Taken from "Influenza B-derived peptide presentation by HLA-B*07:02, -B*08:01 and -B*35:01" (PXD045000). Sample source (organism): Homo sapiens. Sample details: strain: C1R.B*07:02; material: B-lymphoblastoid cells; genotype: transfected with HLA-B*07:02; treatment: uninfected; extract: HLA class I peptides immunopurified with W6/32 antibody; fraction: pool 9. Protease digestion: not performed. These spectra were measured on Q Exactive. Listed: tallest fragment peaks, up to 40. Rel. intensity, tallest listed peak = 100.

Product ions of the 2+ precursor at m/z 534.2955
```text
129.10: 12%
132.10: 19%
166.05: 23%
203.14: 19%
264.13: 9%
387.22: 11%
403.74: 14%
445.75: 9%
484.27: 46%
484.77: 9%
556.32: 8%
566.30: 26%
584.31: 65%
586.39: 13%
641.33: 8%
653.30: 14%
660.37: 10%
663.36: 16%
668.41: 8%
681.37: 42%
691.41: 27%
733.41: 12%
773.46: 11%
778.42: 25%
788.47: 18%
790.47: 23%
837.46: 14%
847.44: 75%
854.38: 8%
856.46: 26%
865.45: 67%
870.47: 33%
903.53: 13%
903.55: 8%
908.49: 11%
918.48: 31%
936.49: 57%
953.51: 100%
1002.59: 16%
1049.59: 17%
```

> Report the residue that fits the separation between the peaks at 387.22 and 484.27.
The peaks are 97.05 apart, matching proline (P) with residue mass 97.05.

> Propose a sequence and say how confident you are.
  APRTASPPSAL: 99%

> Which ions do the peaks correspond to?
132.10 y1, 203.14 y2, 387.22 y4, 484.27 y5, 556.32 a6, 566.30 b6-H2O, 584.31 b6, 663.36 b7-H2O, 681.37 b7, 778.42 b8, 837.46 a9, 847.44 b9-H2O, 865.45 b9, 908.49 a10, 918.48 b10-H2O, 936.49 b10